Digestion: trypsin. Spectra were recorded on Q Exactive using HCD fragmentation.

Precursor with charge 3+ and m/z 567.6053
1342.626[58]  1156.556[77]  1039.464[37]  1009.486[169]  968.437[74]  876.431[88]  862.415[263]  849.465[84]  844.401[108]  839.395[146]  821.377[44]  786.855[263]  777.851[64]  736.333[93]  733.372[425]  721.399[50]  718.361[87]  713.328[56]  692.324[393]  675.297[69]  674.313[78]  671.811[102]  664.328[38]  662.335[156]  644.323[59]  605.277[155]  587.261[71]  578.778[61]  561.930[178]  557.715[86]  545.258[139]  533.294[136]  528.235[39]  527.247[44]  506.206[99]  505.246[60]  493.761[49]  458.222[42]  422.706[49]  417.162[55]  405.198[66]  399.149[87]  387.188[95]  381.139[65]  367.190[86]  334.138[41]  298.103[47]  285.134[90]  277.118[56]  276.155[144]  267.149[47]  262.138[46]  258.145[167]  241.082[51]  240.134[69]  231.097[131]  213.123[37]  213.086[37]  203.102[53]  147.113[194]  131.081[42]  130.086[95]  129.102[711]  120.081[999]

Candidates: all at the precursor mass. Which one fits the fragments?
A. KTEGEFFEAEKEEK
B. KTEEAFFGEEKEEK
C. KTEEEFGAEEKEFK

Candidate A. The matched b and y ions number 25 for A, 14 for B and 8 for C.

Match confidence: 99%
Peaks accounted for:
- 120.081: imm(F)
- 129.102: y1-H2O
- 733.372: y6
- 692.324: b6
- 786.855: y13++
- 862.415: y7
- 147.113: y1
- 561.930: precursor-NH3+++
- 1009.486: y8
- 258.145: y2-H2O
- 662.335: y5
- 839.395: b7
- 276.155: y2
- 545.258: b5
- 533.294: y4
- 231.097: internal TE
- 844.401: y7-H2O
- 671.811: y11++
- 130.086: y1-NH3
- 387.188: y3-H2O
- 736.333: y12++
- 367.190: y6++
- 674.313: b6-H2O
- 1156.556: y9
- 968.437: b8
- 675.297: b6-NH3
- 405.198: y3
- 777.851: b13++
- 578.778: y9++
- 505.246: y8++
- 644.323: y5-H2O
- 1342.626: y11
- 277.118: internal EF
- 713.328: b12++
- 417.162: internal TEGE
- 203.102: y3++
- 422.706: y7-H2O++
- 267.149: y4++
- 821.377: b7-H2O
- 527.247: b5-H2O
- 458.222: internal EAEK
- 334.138: internal GEF
- 528.235: b5-NH3
- 664.328: a6
- 213.086: internal TE-H2O
- 1039.464: b9
- 213.123: b2-NH3